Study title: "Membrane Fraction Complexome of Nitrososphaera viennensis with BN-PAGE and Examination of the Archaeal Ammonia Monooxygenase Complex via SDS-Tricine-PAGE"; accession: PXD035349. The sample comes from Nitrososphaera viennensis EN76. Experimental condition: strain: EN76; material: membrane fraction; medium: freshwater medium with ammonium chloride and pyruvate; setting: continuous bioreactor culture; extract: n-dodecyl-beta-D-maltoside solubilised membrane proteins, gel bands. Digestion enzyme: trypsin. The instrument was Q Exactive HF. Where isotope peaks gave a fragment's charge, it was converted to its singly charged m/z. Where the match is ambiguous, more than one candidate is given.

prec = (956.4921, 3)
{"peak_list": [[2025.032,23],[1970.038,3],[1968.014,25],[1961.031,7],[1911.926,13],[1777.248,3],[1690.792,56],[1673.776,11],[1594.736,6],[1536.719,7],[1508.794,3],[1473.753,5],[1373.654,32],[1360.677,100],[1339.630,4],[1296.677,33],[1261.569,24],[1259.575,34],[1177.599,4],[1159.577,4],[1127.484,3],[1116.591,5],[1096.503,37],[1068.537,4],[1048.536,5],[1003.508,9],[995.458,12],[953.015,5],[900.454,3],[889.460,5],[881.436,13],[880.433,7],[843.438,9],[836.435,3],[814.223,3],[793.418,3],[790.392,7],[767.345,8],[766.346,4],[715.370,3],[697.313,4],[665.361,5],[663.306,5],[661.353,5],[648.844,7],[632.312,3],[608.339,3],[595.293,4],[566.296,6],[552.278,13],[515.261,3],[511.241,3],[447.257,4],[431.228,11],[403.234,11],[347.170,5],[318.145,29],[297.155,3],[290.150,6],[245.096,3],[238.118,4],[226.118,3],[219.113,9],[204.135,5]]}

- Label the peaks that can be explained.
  {"204.135": "y(2)", "447.257": "y(4)", "661.353": "y(6)", "790.392": "y(7)", "889.460": "y(8)", "1003.508": "y(9)", "1116.591": "y(10)", "632.312": "y(11)^2", "1360.677": "y(12)", "1473.753": "y(13)", "1968.014": "y(18)", "2025.032": "y(19)", "219.113": "b(2)", "290.150": "b(3)", "347.170": "b(4)", "515.261": "b(6)", "715.370": "b(8)", "843.438": "b(9)", "900.454": "b(10)", "1296.677": "y(12)-CH4SO", "1961.031": "y(19)-CH4SO", "1068.537": "y(20)-NH3^2", "226.118": "internal AGP", "297.155": "internal AGPA", "608.339": "internal PPSNVL"}

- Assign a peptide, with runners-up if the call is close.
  {"AFAGPASLQGPPSNVLPM[Oxidation]LNVEVDKDGK": "99%"}

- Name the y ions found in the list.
  y2, y4, y6, y7, y8, y9, y10, y11, y12, y13, y18 and y19.

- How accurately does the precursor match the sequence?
  Calculation gives m/z 956.4918, hence an error of +0.3 ppm.